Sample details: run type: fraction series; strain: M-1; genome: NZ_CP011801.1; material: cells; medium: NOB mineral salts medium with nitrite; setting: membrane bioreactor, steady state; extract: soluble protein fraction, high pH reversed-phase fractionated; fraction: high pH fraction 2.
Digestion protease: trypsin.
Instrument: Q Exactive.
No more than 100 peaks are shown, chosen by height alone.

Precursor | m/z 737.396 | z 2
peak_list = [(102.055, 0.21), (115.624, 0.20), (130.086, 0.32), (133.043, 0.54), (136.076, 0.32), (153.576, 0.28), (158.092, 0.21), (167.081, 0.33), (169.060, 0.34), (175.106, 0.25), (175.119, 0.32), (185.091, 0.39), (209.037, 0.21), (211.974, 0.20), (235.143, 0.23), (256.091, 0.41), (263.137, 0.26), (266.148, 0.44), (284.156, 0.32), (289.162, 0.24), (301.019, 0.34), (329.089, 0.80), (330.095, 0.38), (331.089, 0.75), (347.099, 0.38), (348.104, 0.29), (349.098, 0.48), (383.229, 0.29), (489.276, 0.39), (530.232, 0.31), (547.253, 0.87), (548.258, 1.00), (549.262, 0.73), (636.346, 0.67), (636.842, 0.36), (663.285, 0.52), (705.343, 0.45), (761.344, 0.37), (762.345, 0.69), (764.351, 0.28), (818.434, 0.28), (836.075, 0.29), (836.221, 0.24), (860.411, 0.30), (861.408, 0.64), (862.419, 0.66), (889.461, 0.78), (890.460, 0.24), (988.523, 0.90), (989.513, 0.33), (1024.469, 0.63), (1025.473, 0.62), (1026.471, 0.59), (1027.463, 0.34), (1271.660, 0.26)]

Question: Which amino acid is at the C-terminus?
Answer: R, arginine.

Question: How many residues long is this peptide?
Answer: Length: 14 residues.

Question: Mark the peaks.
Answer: 175.12 -> y1 +R | 489.28 -> y4 +KGE | 705.34 -> y6 +TD | 818.43 -> y7 +I | 889.46 -> y8 +A | 988.52 -> y9 +V | 1271.66 -> y12 +PSV | 636.35 -> y12^2+ | 158.09 -> y1-NH3 | 185.09 -> b2-H2O | 175.11 -> a2 | 266.15 -> int(PSV-H2O) | 284.16 -> int(PSV) | 102.06 -> imm E | 636.84 -> y12^2+ isotope | 890.46 -> y8 isotope

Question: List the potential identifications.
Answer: TTPSVVAITDKGER, confident

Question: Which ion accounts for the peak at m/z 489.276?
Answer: The m/z 489.276 peak is y4, meaning the last 4 residues (KGER), charge 1+.

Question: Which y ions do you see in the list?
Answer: y1, y4, y6, y7, y8, y9 and y12.

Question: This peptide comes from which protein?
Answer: Chaperone protein DnaK (dnaK, A0A0K2GDF1), residues 35 to 48.

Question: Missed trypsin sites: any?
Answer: It contains 1, located after K11.